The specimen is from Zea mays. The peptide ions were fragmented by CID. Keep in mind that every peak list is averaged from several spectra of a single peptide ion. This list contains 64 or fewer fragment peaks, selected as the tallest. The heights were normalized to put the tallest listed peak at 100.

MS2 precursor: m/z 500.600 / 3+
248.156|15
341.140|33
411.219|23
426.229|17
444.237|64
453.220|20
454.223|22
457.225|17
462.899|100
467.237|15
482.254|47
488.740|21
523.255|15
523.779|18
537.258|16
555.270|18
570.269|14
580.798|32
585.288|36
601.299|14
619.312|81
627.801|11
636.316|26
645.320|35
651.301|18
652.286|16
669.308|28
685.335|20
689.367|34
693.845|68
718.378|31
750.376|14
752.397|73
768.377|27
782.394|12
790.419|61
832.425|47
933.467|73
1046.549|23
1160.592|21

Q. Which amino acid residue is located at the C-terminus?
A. It is lysine (K).

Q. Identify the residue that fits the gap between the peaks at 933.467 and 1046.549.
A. Taking the difference yields 113.082, in agreement with leucine or isoleucine (L/I), residue mass 113.084.

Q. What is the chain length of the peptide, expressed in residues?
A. Residues: 13.

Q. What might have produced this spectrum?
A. IPENLTNVHAYTK
Certainty: 0.99

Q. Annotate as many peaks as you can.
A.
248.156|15 y2
341.140|33 internal PEN
411.219|23 y3
426.229|17 a4
444.237|64 ?
453.220|20 ?
454.223|22 b4
457.225|17 ?
462.899|100 y12(3+)
467.237|15 y8(2+)
482.254|47 y4
488.740|21 ?
523.255|15 ?
523.779|18 y9(2+)
537.258|16 ?
555.270|18 internal PENLT
570.269|14 ?
580.798|32 y10(2+)
585.288|36 ?
601.299|14 y5-18
619.312|81 y5
627.801|11 ?
636.316|26 y11-18(2+)
645.320|35 y11(2+)
651.301|18 ?
652.286|16 ?
669.308|28 internal PENLTN
685.335|20 y12-17(2+)
689.367|34 ?
693.845|68 y12(2+)
718.378|31 y6
750.376|14 precursor(2+)
752.397|73 ?
768.377|27 ?
782.394|12 b7
790.419|61 ?
832.425|47 y7
933.467|73 y8
1046.549|23 y9
1160.592|21 y10